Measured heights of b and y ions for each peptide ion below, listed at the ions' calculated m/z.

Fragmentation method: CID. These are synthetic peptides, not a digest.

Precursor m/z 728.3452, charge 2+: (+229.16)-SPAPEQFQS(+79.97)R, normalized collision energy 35
-----
(317.202,100) b1
(711.387,88) b5
(485.292,77) b3
(1139.488,68) y9
(1042.435,65) y8
(971.398,56) y7
(839.446,30) b6
(986.514,27) b7
(617.244,21) y4
(1114.573,16) b8
(874.345,14) y6
(486.203,13) y7++
(342.117,6) y2
(414.255,6) b2
(570.248,6) y9++
(582.345,5) b4
(437.676,4) y6++
(521.721,4) y8++
(470.176,3) y3
(1281.571,3) b9
(373.155,2) y5++
(745.303,2) y5
-----

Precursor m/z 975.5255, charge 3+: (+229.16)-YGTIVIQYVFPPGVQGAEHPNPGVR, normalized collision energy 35
-----
(756.389,100) y15++
(1413.798,31) b10
(1414.719,31) y14
(1511.771,27) y15
(829.924,21) y16++
(763.455,19) b5
(1266.729,18) b9
(639.357,17) y6
(876.539,17) b6
(1004.598,16) b7
(1167.661,9) b8
(1375.729,9) b24++
(776.416,7) y7
(428.262,6) y4
(664.387,6) b4
(1249.157,6) b21++
(1658.840,6) y16
(960.989,5) y18++
(1033.517,5) y10
(1143.610,5) b19++
(1161.576,5) y11
(659.337,4) y13++
(630.826,3) y12++
(707.863,3) y14++
(879.458,3) y17++
(1317.666,3) y13
(488.752,2) y9++
(551.303,2) b3
(905.459,2) y8
(1025.019,2) y19++
(1326.195,2) b23++
(271.656,1) y5++
(517.262,1) y10++
(542.305,1) y5
(1187.637,1) y22++
(1238.161,1) y23++
(1757.908,1) y17
(1892.052,1) b15
-----

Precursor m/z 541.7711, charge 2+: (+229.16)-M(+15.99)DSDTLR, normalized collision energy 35
-----
(389.251,100) y3
(694.292,60) b4
(591.310,48) y5
(492.233,36) b2
(908.423,11) b6
(175.119,10) y1
(795.339,7) b5
(706.337,5) y6
(377.206,3) b1
(504.278,3) y4
(288.203,2) y2
(579.265,1) b3
-----

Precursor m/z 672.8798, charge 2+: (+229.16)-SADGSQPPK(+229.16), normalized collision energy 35
-----
(503.266,100) b3
(842.493,89) y6
(570.381,84) y3
(775.378,81) b6
(376.276,47) y1
(473.328,14) y2
(957.520,14) y7
(388.239,12) b2
(647.320,11) b5
(317.202,10) b1
(785.472,10) y5
(560.288,8) b4
(1028.557,8) y8
(969.484,4) b8
(698.440,3) y4
(872.431,3) b7
-----

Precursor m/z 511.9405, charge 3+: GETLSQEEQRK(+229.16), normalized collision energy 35
-----
(567.309,100) y7++
(674.375,52) y9++
(623.851,33) y8++
(523.793,19) y6++
(459.764,13) y5++
(395.243,8) y4++
(330.721,7) y3++
(376.276,7) y1
(401.203,7) b4
(187.071,6) b2
(288.119,6) b3
(488.235,6) b5
(616.294,6) b6
(579.773,3) b10++
(266.692,2) y2++
(745.336,2) b7
-----

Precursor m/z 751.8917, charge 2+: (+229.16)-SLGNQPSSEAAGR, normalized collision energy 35
-----
(729.409,100) b5
(774.374,69) y8
(1073.497,40) y11
(374.215,27) y4
(601.351,27) b4
(1186.581,27) y12
(317.202,25) b1
(1129.569,24) b9
(1328.664,16) b12
(430.286,15) b2
(487.308,13) b3
(1016.476,12) y10
(902.433,10) y9
(913.494,10) b7
(1200.606,10) b10
(677.321,8) y7
(1000.526,8) b8
(1271.643,8) b11
(590.289,7) y6
(503.257,3) y5
(232.140,2) y2
(303.178,2) y3
(339.164,2) y7++
(826.462,2) b6
(508.741,1) y10++
-----

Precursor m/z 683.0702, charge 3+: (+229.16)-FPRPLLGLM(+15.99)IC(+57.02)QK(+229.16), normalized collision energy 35
-----
(660.883,100) y9++
(664.365,93) y3
(836.467,84) b12++
(635.881,59) b9++
(777.449,45) y4
(376.276,39) y1
(504.334,39) y2
(604.341,36) y8++
(377.239,35) b1
(562.363,30) b8++
(772.438,26) b11++
(505.821,16) b7++
(1207.674,16) y8
(630.393,15) b3
(332.686,11) y3++
(1123.719,9) b8
(315.700,8) b3++
(924.484,8) y5
(477.310,7) b6++
(692.423,7) b10++
(727.445,7) b4
(787.460,5) y11++
(1010.635,4) b7
(1094.590,4) y7
(1270.754,4) b9
(389.228,3) y4++
(709.409,3) y10++
(840.529,3) b5
(953.613,3) b6
(1320.758,3) y9
(420.768,1) b5++
(462.746,1) y5++
(474.291,1) b2
(547.799,1) y7++
(1037.568,1) y6
-----